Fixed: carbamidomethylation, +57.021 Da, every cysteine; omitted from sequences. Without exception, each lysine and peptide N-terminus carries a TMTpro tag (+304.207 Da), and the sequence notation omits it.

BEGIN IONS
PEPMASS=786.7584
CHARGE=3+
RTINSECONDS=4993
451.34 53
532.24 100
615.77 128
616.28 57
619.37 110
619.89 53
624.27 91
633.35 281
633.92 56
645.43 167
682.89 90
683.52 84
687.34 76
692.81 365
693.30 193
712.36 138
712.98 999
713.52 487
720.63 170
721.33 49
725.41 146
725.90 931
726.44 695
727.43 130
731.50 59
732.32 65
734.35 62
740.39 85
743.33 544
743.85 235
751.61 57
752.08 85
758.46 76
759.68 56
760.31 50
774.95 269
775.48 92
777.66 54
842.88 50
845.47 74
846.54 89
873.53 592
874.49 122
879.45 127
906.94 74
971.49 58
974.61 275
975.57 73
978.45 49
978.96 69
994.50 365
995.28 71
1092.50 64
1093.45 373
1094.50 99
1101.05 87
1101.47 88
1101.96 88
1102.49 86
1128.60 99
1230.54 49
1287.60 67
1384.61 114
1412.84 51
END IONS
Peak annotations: {"b5": 873.53, "y13^2": 743.33, "y9": 1093.45, "y12^2": 692.81, "y8": 994.50, "b9^2": 633.35, "b6": 974.61, "b3": 645.43, "y10^2": 615.77, "y7": 879.45, "b5 iso1": 874.49, "y12": 1384.61, "y4": 532.24, "b8": 1128.60, "y9 iso1": 1094.50, "b9-H2O^2": 624.27, "b10^2": 682.89, "b11^2": 740.39, "b4": 758.46, "b6 iso1": 975.57, "y11": 1287.60, "y6": 732.32, "b17^2": 1092.50, "y13-H2O^2": 734.35, "b11-H2O^2": 731.50, "b15^2": 978.45, "y10": 1230.54}
Call: INIIDTPGHVDFTVEVER
Assignment confidence: firm, 99%
Modifications: only the fixed ones
Chemical formula: C99[13C]7H169N25[15N]2O33
Share of listed intensity explained: 42%
Protein: Elongation factor G (fusA, A0ABY3WDV1)
Position in protein: 82-99
Species: Streptomyces formicae
Specificity: one end was not made by the enzyme
Residues the ladder does not order: I1-I3, T13-V14, V16-E17

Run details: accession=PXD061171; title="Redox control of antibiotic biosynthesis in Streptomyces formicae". Organism: Streptomyces formicae. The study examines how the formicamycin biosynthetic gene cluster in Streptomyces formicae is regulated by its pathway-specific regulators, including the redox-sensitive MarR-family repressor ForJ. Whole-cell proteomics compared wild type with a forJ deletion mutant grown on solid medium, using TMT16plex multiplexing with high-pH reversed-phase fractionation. Conditions of this sample: material: whole-cell biomass; medium: SFM agar; time: 5 days growth. The peptides result from digestion with trypsin. Instrument: Orbitrap Eclipse (fragmentation by CID). The fragment scans are low resolution (about ±0.5 m/z).